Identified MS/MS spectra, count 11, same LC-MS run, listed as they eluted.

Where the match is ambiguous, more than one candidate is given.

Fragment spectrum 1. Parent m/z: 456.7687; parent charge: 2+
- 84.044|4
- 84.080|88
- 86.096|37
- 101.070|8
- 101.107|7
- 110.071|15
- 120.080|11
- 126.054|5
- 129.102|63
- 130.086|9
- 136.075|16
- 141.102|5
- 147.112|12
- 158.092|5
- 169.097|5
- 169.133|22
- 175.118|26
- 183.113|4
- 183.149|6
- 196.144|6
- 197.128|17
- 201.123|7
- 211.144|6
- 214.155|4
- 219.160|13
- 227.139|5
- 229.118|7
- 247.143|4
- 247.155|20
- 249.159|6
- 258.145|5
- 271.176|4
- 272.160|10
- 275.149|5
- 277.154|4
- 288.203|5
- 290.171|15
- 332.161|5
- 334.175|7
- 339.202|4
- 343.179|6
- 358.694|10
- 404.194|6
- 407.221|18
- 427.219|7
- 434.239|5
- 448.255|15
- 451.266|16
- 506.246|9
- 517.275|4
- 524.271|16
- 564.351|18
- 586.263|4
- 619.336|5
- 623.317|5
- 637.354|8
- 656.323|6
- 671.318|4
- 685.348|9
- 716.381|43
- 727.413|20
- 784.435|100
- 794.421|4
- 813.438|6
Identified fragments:
ion	m/z
y1	175.118
y2	288.203
y3	451.266
y4	564.351
y5	727.413
y6	784.435
y1-NH3	158.092
y2-NH3	271.176
y3-NH3	434.239
b2-NH3	169.097
b3-NH3	332.161
a1	101.107
p-NH3(2+)	448.255
internal GYL	334.175
imm(K-NH3)	84.080
imm(L/I)	86.096
imm(Y)	136.075
Peptide: KGYLYIR [99%]
Matched intensity: 45%
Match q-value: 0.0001
Residues whose order the peaks leave open: none

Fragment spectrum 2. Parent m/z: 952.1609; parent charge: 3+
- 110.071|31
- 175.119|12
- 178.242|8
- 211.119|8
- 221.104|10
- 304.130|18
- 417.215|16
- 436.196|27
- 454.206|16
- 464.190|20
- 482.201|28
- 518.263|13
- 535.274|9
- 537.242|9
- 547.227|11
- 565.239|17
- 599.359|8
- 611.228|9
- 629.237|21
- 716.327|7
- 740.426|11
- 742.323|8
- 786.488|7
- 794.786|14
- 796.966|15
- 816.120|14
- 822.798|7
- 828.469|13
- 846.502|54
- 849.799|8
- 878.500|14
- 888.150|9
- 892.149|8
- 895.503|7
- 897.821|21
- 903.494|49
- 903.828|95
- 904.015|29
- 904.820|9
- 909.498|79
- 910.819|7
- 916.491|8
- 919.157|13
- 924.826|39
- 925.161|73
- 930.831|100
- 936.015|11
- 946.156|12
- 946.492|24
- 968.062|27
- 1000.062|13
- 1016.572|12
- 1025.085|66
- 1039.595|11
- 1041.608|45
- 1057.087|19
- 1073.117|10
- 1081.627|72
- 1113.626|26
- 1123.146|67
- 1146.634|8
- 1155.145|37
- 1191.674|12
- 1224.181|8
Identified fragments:
ion	m/z
y1	175.119
y7	786.488
y10	1041.608
y11(2+)	599.359
y16(2+)	878.500
y17(2+)	936.015
y18(2+)	1000.062
y19(2+)	1057.087
y20(2+)	1113.626
b4	482.201
b5	629.237
b6	742.323
y16-CH4SO(2+)	846.502
y17-CH4SO(2+)	904.015
y18-CH4SO(2+)	968.062
y19-CH4SO(2+)	1025.085
y20-CH4SO(2+)	1081.627
b4-H2O	464.190
b5-CH4SO	565.239
b5-H2O	611.228
a4	454.206
p-CH4SO(3+)	930.831
p-H2O(3+)	946.156
p-NH3(3+)	946.492
imm(H)	110.071
Peptide: ENTHM[+15.9949]INKDVLAQM[+15.9949]RPGTILINTGR [90%]
Matched intensity: 46%
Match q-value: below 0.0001
Residues whose order the peaks leave open: E1-H4, V10-M14, P16-T18, I19-G24

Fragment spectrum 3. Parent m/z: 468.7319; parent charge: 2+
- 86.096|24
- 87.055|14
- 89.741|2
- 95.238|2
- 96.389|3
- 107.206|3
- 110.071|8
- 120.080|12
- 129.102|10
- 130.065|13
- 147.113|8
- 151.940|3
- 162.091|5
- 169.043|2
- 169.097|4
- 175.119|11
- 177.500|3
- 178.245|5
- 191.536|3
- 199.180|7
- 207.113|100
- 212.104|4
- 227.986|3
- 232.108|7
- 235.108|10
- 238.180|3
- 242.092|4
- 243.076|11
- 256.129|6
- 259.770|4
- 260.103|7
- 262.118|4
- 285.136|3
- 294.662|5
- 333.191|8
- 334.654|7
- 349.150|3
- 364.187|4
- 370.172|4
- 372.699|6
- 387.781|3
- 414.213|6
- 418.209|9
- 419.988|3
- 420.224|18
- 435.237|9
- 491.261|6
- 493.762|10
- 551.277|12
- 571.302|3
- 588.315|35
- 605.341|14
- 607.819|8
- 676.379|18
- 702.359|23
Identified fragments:
ion	m/z
y1	147.113
y2	333.191
y3	420.224
y4	491.261
y5	588.315
y5(2+)	294.662
y6	702.359
b2	235.108
b3	349.150
y1-H2O	129.102
a2	207.113
internal PA	169.097
internal NP	212.104
internal PAS	256.129
internal FN	262.118
internal NPAS	370.172
imm(N)	87.055
imm(F)	120.080
Peptide: SFNPASWK [99%]
Matched intensity: 53%
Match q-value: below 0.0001
Residues whose order the peaks leave open: S1-F2

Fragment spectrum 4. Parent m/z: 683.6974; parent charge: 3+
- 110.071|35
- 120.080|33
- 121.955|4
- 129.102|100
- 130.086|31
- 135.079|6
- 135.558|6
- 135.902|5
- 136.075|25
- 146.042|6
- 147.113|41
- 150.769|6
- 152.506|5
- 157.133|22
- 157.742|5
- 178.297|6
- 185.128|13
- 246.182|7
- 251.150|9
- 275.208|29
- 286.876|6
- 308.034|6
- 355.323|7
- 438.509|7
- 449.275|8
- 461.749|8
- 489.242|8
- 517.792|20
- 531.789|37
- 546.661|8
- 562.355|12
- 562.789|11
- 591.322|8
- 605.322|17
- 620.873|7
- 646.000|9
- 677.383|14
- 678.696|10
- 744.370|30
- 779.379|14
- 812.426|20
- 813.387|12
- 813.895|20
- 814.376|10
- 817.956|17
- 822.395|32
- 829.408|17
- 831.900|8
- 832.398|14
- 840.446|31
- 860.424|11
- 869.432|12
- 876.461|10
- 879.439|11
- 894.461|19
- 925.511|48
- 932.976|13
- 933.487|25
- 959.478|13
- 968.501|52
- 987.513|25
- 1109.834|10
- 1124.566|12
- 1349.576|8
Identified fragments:
ion	m/z
y1	147.113
y2	275.208
y5	562.355
y6	677.383
y7	840.446
y8	987.513
y9	1124.566
y9(2+)	562.789
y13(2+)	817.956
y15(2+)	932.976
y16(2+)	968.501
y16(3+)	646.000
b2	185.128
b7	812.426
b8	925.511
b9(2+)	531.789
b10(2+)	605.322
b12(2+)	744.370
y1-H2O	129.102
y1-NH3	130.086
b14-H2O(2+)	822.395
a2	157.133
internal LH	251.150
imm(H)	110.071
imm(F)	120.080
imm(Y)	136.075
Peptide: IADDQRLLHFYDSSIKK [99%]
Matched intensity: 66%
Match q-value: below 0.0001
Residues whose order the peaks leave open: Q5-L7, S13-I15

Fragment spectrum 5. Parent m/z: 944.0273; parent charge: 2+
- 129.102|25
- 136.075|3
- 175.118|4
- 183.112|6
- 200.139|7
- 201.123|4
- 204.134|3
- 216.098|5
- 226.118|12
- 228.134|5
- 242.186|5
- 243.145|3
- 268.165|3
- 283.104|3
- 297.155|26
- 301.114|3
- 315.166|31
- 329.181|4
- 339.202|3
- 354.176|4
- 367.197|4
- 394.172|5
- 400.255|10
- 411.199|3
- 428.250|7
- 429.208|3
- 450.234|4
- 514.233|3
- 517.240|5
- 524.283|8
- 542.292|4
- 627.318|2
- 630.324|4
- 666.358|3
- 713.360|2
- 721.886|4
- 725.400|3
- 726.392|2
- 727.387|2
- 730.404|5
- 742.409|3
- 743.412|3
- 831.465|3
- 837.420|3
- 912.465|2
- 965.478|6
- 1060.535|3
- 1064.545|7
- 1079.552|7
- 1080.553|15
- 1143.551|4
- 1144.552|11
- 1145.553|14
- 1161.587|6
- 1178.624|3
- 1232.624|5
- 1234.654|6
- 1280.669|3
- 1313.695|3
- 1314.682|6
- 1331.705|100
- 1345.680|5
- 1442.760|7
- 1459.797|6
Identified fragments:
ion	m/z
y1	175.118
y7	837.420
y8	965.478
y9	1064.545
y11	1234.654
y12	1331.705
y12(2+)	666.358
y13	1459.797
y13(2+)	730.404
b2	201.123
b3	315.166
b4	428.250
y12-H2O	1313.695
y12-NH3	1314.682
y13-NH3	1442.760
y13-NH3(2+)	721.886
b2-H2O	183.112
b3-H2O	297.155
a4	400.255
internal NL-CO	200.139
internal TN	216.098
internal NL	228.134
internal LK	242.186
internal PGL	268.165
internal TNL	329.181
Peptide: VTNLKPGLVQTNFSNVR [99%]
Matched intensity: 57%
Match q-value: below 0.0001
Residues whose order the peaks leave open: V1-T2, G7-L8, T11-V16
Looks chimeric with: EGNKITVPAGQYIM[+15.9949]YGK (2+, m/z 942.98): y2 204.134, b3 301.114, y3 367.197, b4 429.208, y4 514.233, b5 542.292, y5 627.318, b7 742.409, y10 1143.551

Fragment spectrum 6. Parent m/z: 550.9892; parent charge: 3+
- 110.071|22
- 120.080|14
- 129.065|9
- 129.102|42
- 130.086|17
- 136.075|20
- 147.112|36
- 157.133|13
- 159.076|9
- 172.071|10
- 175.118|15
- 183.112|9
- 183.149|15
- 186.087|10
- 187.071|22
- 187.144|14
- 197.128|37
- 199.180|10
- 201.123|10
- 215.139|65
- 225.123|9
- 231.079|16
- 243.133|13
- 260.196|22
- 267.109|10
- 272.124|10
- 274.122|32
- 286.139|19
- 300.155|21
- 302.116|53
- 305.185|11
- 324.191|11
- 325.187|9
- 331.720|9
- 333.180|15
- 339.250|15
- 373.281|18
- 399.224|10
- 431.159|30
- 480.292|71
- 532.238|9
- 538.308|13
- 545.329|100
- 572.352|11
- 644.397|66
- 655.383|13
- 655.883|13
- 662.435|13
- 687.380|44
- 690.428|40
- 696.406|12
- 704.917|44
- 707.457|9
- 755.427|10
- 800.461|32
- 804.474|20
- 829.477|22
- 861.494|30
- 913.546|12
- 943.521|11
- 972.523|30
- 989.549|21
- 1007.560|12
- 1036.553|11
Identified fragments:
ion	m/z
y1	147.112
y2	260.196
y3	373.281
y3(2+)	187.144
y5	545.329
y6	644.397
y8	829.477
y9	943.521
y12(2+)	655.383
y13(2+)	704.917
b2	243.133
b9	1007.560
y1-H2O	129.102
y1-NH3	130.086
y7-NH3	755.427
y13-NH3(2+)	696.406
b2-H2O	225.123
b3-H2O	324.191
b4-H2O	480.292
b6-H2O	690.428
b7-H2O	804.474
b8-H2O	861.494
b9-H2O	989.549
b13-H2O(2+)	687.380
a2	215.139
internal NG	172.071
internal GQ	186.087
internal VGD	272.124
internal GDL	286.139
internal PIN	325.187
internal GDLL	399.224
y12(2+) isotope	655.883
Peptide: EIVRPINGQVGDLLK [99%]
Matched intensity: 60%
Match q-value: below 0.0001
Residues whose order the peaks leave open: E1-I2, R4-I6, G8-Q9, G11-D12

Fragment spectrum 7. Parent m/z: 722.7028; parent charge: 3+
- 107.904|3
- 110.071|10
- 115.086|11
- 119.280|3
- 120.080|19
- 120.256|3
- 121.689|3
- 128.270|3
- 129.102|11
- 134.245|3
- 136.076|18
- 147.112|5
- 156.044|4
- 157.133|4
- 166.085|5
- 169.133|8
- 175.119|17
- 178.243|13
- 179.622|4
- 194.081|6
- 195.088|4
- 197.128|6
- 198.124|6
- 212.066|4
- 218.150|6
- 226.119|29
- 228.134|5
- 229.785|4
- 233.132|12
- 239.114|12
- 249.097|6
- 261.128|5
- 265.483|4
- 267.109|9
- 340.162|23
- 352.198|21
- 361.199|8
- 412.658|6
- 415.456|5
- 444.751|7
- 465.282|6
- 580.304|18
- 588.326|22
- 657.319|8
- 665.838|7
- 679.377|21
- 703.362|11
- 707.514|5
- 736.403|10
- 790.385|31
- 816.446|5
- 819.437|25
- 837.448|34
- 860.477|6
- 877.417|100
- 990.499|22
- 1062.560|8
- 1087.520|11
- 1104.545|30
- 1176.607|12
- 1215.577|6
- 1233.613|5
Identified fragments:
ion	m/z
y1	175.119
y2	361.199
y4	588.326
y6	790.385
y7	877.417
y8	990.499
y9	1104.545
b3	352.198
b4	465.282
b5	580.304
b6	679.377
b7	736.403
b8	837.448
b10	1062.560
b11	1176.607
y9-NH3	1087.520
y10-NH3	1215.577
b2-H2O	197.128
b8-H2O	819.437
internal PQ-CO	198.124
internal PQ	226.119
internal NL	228.134
internal TH	239.114
internal PQN	340.162
imm(H)	110.071
Peptide: ITHIDVGTPQNLSSDNLWR [99%]
Matched intensity: 67%
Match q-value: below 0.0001
Residues whose order the peaks leave open: I1-H3, P9-Q10, S14-D15, N16-L17

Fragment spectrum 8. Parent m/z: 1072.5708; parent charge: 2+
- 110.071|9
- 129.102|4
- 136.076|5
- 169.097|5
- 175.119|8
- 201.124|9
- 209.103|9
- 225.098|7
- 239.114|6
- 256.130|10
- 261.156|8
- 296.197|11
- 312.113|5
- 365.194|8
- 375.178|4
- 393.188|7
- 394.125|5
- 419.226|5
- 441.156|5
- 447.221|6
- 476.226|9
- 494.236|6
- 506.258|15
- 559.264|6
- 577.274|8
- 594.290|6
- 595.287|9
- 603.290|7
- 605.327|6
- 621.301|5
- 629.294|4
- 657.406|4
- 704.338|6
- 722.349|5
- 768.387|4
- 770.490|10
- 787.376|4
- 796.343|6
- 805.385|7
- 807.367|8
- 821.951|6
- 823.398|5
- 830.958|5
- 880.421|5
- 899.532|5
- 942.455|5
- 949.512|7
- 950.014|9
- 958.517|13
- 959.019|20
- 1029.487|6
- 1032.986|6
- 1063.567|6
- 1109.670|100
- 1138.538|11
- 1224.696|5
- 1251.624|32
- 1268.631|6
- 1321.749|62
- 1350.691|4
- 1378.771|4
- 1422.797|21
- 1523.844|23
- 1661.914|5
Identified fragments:
ion	m/z
y1	175.119
y6	657.406
y7	770.490
y8	899.532
y10	1109.670
y11	1224.696
y12	1321.749
y13	1422.797
y14	1523.844
y15(2+)	830.958
y18(2+)	958.517
b6	621.301
b7	722.349
b8	823.398
y15-H2O(2+)	821.951
y18-H2O(2+)	949.512
b6-H2O	603.290
b7-H2O	704.338
b8-H2O	805.385
a2	201.124
p-H2O(2+)	1063.567
internal PA	169.097
internal SH	225.098
internal HT	239.114
internal PAS	256.130
internal PASH	393.188
internal PASHT	494.236
internal PASHTT	595.287
imm(H)	110.071
y18-H2O(2+) isotope	950.014
y18(2+) isotope	959.019
Peptide: EVPASHTTPDPIELNALLAR [99%]
Matched intensity: 64%
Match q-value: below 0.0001
Residues whose order the peaks leave open: E1-V2, P3-S5, P11-I12, N15-A19

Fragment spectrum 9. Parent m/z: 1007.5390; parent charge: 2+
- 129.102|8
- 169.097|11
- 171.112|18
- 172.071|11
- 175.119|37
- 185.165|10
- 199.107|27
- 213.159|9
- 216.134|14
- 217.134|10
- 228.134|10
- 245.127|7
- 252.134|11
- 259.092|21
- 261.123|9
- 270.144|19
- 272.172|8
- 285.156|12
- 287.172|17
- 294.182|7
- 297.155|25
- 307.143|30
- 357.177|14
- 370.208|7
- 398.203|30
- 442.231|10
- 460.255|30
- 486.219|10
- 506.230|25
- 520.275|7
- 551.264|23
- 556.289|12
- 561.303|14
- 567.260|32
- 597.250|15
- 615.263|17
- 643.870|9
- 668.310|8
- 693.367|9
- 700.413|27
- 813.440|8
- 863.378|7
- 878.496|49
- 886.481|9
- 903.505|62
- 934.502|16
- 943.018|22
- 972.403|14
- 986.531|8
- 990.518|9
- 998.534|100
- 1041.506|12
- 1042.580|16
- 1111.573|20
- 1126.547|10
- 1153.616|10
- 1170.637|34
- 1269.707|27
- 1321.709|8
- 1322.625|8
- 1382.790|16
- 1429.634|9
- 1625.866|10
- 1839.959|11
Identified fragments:
ion	m/z
y1	175.119
y6	693.367
y8	903.505
y11(2+)	643.870
y12(2+)	700.413
y15(2+)	878.496
y16(2+)	943.018
b2	259.092
b4	486.219
b5	615.263
b9	1111.573
b9(2+)	556.289
b11	1321.709
b16	1839.959
y2-NH3	245.127
y4-NH3	506.230
y8-NH3	886.481
y9-NH3	1042.580
y10-NH3	1170.637
y11-NH3	1269.707
y12-NH3	1382.790
y14-NH3	1625.866
y14-NH3(2+)	813.440
y16-NH3(2+)	934.502
b5-H2O	597.250
p-H2O(2+)	998.534
internal LG	171.112
internal LV-CO	185.165
internal LV	213.159
internal LN	228.134
internal GLN	285.156
internal ELN	357.177
Peptide: EELNELVQRPLGLNFSR [99%]
Matched intensity: 60%
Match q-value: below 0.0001
Residues whose order the peaks leave open: L3-N4, V7-R9, P10-L11, G12-S16

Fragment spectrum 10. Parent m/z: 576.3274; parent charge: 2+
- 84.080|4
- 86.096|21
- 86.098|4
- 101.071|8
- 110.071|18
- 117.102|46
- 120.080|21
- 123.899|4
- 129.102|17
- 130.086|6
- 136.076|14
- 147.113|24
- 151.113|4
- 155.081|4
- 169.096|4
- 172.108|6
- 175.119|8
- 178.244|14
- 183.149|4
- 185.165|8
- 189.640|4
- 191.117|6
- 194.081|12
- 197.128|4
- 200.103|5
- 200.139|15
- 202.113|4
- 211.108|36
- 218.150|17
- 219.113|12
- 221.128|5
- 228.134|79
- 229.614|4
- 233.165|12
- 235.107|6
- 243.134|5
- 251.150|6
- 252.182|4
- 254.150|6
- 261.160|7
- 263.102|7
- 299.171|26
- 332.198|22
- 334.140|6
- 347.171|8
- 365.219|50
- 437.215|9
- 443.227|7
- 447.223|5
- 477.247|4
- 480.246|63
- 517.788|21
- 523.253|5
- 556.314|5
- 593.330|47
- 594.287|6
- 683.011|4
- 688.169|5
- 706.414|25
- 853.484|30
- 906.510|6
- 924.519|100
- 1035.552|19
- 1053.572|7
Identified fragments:
ion	m/z
y1	147.113
y2	218.150
y3	365.219
y4	480.246
y5	593.330
y6	706.414
y7	853.484
y8	924.519
b2	228.134
b3	299.171
y1-H2O	129.102
y1-NH3	130.086
y8-H2O	906.510
y9-NH3	1035.552
y9-H2O(2+)	517.788
b2-NH3	211.108
a2	200.139
internal QA-CO	172.108
internal AF-CO	191.117
internal QA	200.103
internal AF	219.113
internal FL-CO	233.165
internal DF-CO	235.107
internal FL	261.160
internal DF	263.102
internal AFL	332.198
internal DFA	334.140
internal QAF	347.171
internal LDFA	447.223
imm(K-NH3)	84.080
imm(L/I)	86.096
imm(Q)	101.071
imm(F)	120.080
Peptide: VQAFLLDFAK [99%]
Matched intensity: 75%
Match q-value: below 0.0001
Residues whose order the peaks leave open: V1-Q2

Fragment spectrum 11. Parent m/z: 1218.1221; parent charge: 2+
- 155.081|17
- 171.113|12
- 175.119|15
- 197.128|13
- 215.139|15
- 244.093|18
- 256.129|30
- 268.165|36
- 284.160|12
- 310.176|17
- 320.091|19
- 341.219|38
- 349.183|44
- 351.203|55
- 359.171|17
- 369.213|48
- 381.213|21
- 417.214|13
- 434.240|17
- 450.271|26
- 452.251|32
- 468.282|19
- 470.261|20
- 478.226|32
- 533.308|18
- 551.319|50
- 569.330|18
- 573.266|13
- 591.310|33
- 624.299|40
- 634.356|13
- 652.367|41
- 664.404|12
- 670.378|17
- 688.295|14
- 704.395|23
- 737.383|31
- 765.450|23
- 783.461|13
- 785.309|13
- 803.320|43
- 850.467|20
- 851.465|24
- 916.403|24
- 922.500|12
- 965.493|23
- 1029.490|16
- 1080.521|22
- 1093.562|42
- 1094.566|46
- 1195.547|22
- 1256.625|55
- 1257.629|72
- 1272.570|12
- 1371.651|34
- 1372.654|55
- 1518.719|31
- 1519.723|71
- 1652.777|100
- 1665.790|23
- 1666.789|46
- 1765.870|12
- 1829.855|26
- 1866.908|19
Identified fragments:
ion	m/z
y2	310.176
y3	381.213
y5	624.299
y6	737.383
y7	850.467
y8	965.493
y9	1080.521
y10	1195.547
y14	1652.777
y15	1765.870
y16	1866.908
b3	256.129
b4	369.213
b5	470.261
b6	569.330
b7	670.378
b8	783.461
b4-H2O	351.203
b5-H2O	452.251
b6-H2O	551.319
b7-H2O	652.367
b8-H2O	765.450
a2	171.113
a4	341.219
internal PGL	268.165
internal PNF	359.171
internal PGLTV	468.282
internal PNFVD	573.266
internal PNFVDD	688.295
Peptide: TPGLTVTLPNFVDDDIINEAYK [99%]
Matched intensity: 45%
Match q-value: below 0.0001
Residues whose order the peaks leave open: T1-G3, P9-V12, N18-E19, Y21-K22
Looks chimeric with: LTADGM[+15.9949]YFFDYGNAFLLESSR (2+, m/z 1217.06): y1 175.119, b2 215.139, y3 349.183, y4 478.226, y5 591.310, y6 704.395, y7 851.465, y8 922.500, y10 1093.562, y11 1256.625, y12 1371.651, y13 1518.719, y14 1665.790

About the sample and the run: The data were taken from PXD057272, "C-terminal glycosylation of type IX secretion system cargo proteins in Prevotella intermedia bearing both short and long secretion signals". The sample originates from Prevotella intermedia ATCC 25611 = DSM 20706. The sample: strain: ATCC 25611; medium: brain-heart infusion and tryptic soy broth with hemin, vitamin K and cysteine; time: 24 h growth. Digestion enzyme: trypsin. Acquired on Orbitrap Fusion Lumos.